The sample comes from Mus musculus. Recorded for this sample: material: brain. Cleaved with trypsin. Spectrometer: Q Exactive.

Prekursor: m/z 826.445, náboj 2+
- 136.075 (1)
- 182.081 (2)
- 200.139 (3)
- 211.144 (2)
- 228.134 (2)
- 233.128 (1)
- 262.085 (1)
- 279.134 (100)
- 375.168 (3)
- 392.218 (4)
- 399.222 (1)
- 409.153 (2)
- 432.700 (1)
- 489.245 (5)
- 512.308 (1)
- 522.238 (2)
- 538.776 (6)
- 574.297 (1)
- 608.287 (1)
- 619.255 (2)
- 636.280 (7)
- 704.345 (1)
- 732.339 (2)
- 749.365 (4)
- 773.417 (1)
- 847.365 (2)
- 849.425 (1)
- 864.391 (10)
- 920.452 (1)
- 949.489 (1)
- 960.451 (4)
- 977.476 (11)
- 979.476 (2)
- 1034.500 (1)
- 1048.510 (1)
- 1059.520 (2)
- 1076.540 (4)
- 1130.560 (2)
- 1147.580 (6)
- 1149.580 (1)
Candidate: NIM[Oxidation]NFIDIVAIIPY
Posterior probability: 98%
Mods: oxidation on M3 | Monoisotopic mass: 1650.8691 Da | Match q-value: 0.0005 | Source protein: Potassium voltage-gated channel subfamily A member 1 (Kcna1, P16388) | Protein positions: 252-265 | Organism: Mus musculus | Neutral mass: 1650.875 Da | Cleavage: one end was not made by the enzyme
Explained peaks:
imm(Y) 136.08
y1 182.08
a2 200.14
IP internal 211.14
b2 228.13
M[Oxidation]N internal 262.09
y2 279.13
b3 375.17
y3 392.22
DIVA internal 399.22
M[Oxidation]NF internal 409.15
IM[Oxidation]NF internal 522.24
a5 608.29
b5-NH3 619.26
b5 636.28
b6-NH3 732.34
b6 749.37
b7-NH3 847.37
b7 864.39
b8-NH3 960.45
b8 977.48
b9-NH3 1059.52
b9 1076.54
b10-NH3 1130.56
b10 1147.58